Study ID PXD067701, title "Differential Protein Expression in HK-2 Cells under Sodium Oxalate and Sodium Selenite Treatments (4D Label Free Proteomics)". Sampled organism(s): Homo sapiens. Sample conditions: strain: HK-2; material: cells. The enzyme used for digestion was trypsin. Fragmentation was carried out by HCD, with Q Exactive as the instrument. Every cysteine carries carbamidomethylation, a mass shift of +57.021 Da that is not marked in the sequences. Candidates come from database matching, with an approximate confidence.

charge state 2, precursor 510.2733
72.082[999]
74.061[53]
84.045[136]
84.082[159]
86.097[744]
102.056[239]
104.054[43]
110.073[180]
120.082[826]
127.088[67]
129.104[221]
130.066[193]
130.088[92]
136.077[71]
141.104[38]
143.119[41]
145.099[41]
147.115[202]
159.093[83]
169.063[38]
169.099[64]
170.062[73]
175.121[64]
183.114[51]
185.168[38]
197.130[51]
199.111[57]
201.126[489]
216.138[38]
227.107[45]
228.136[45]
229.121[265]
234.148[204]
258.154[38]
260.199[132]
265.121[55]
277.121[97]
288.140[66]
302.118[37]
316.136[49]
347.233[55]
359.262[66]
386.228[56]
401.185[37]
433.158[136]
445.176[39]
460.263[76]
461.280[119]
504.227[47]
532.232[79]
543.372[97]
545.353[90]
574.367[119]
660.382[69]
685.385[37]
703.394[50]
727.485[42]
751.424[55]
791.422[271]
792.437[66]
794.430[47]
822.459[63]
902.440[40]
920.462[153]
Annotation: y1 +K = 147.115; y2 +L = 260.199; y4 +WV = 545.353; y5 +D = 660.382; y6 +M = 791.422; y7 +E = 920.462; b2 +VE = 229.121; y1-18 = 129.104; y1-17 = 130.088; a2 = 201.126; int. DW = 302.118; int. DWV = 401.185; int. MDW = 433.158; int. MDWV = 532.232; imm. V = 72.082; imm. E-18 = 84.045; imm. K-17 = 84.082; imm. L/I = 86.097; imm. E = 102.056; imm. M = 104.054; imm. W = 159.093
Peptide: VEMDWVLK
Match confidence: high
Chemical formula: C47H74N10O13S
Theoretical neutral mass: 1018.5158 Da
Error: +16.0 ppm
Neutral mass: 1018.532 Da
Peptide ends: one end was not made by the enzyme